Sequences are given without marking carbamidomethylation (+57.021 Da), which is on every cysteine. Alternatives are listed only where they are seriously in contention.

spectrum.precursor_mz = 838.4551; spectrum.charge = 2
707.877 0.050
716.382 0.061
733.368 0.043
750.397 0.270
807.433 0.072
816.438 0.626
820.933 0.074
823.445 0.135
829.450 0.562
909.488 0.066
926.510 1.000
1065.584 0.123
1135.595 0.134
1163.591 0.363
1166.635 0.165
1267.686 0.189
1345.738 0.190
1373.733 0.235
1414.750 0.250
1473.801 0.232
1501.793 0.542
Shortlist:
* LMFTTRPGTASPIQR [90%]
PTMs: none
Calculated mass: 1674.8876 Da
Precursor mass error: +4.8 ppm
Cleavages seen: 6 of 14
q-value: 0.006
Assignments:
- y13-NH3(2+), 707.877
- y13(2+), 716.382
- b6-NH3, 733.368
- b6, 750.397
- y8, 829.450
- y9-NH3, 909.488
- y9, 926.510
- y10-NH3, 1065.584
- a11, 1135.595
- b11, 1163.591
- y11-NH3, 1166.635
- y12-NH3, 1267.686
- a13, 1345.738
- b13, 1373.733
- y13-NH3, 1414.750
- a14, 1473.801
- b14, 1501.793

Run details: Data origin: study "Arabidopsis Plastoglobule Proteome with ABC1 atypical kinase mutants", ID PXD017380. Source species: Arabidopsis thaliana. Conditions of this sample: strain: Col-0; time: 2.5 weeks growth; medium: soil, 16 hour photoperiod. Proteolysis: trypsin. Acquisition instrument: Q Exactive.